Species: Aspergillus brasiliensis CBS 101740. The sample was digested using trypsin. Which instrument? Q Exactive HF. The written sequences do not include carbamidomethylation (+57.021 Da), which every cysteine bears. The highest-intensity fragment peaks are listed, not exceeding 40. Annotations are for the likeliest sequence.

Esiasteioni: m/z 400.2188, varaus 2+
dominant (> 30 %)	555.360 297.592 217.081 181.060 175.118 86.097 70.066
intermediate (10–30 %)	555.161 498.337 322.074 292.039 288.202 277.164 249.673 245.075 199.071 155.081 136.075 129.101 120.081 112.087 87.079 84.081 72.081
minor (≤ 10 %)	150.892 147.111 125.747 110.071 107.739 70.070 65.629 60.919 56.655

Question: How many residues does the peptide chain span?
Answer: Number of residues: 7.

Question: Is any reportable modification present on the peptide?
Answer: No modifications to list.

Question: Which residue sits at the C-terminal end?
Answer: Arginine, symbol R.

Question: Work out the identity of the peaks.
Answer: 175.118 (y1), 288.202 (y2), 498.337 (y4), 249.673 (y4^2), 555.360 (y5), 245.075 (b2), 217.081 (a2), 155.081 (internal GP), 70.066 (imm P), 86.097 (imm L/I), 112.087 (imm R-17)

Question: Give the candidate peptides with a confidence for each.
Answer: DEGPILR
Conf.: 85%

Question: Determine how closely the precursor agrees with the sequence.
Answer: Theory gives m/z 400.2191; the error is then -0.6 ppm.

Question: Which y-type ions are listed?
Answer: y1, y2, y4 and y5.

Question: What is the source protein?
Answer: Uncharacterized protein (ASPBRDRAFT_193969, A0A1L9UUE7), residues 573 to 579.